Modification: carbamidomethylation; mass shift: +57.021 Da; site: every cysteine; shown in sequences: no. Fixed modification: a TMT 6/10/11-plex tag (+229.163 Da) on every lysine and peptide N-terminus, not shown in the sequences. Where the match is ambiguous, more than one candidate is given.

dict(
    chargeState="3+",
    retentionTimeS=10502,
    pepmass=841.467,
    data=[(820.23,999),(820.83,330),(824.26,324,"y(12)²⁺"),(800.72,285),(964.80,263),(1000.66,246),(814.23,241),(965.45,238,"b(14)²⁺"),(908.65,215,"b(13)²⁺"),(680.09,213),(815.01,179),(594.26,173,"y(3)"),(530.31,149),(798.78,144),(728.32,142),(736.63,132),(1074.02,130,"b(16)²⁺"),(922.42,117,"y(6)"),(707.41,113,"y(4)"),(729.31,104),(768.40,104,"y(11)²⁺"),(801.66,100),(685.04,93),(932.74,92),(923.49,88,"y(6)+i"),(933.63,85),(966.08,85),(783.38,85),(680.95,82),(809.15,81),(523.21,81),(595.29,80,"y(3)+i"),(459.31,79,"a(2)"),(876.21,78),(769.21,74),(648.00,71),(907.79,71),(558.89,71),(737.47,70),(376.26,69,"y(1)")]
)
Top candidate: RTMQELEIELQSQLSMK
Est. probability: 90%
Formula: C102[13C]8H190N26[15N]2O34S2; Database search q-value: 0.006; Neutral mass: 2521.379 Da; Residues the ladder does not order: R1-E5, E7-Q11, S12-Q13, S15-M16

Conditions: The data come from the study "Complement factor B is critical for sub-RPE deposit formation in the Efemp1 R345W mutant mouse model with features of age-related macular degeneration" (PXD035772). The sample originates from Mus musculus. The protein sample was treated with trypsin for digestion. The peptide ions were fragmented by CID; the mass spectrometer was Orbitrap Fusion Lumos. Expect fragment mass errors of up to 0.5 m/z.